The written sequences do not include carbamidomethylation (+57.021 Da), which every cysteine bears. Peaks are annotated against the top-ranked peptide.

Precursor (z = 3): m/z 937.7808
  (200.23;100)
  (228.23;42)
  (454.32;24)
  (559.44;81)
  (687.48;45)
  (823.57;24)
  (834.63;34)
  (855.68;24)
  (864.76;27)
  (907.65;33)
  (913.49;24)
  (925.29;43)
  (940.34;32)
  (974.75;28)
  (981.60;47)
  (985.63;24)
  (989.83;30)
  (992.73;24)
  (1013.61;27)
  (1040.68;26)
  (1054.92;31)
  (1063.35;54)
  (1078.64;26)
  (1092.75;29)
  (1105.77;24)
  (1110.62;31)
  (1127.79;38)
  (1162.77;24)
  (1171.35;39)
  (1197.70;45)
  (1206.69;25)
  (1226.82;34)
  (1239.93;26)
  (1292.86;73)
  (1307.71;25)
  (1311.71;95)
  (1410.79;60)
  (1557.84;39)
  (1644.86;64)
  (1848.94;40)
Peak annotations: 559.44: y5, 687.48: y6, 834.63: y7, 981.60: y8, 1110.62: y9, 1197.70: y10, 1311.71: y11, 1410.79: y12, 1557.84: y13, 1644.86: y14, 1848.94: y16, 925.29: y16^2, 1127.79: y19^2, 1171.35: y20^2, 1292.86: y22^2, 228.23: b2, 1239.93: b21^2, 1092.75: y9-18, 454.32: b4-17, 200.23: a2, 989.83: y17^2 or b17^2, 1063.35: y18^2 or b18^2
Proposed peptide: NIDQSEFEGFSFVNSEFFKPEVKS, 99%
PTMs: none
Calculated monoisotopic mass: 2810.3075 Da
Share of listed intensity explained: 69%
Cleavages seen: 15 of 23
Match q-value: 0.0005
Organism: Pogona vitticeps
Measured neutral mass: 2810.321 Da

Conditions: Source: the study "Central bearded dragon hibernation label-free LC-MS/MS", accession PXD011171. Taxonomy: Pogona vitticeps. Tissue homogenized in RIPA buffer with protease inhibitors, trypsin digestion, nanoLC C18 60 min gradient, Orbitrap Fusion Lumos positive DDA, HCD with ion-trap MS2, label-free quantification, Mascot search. Proteolysis: trypsin. The mass spectrometer used for acquisition was Orbitrap Fusion Lumos. Fragments were measured at unit resolution, so match them within 0.5 m/z.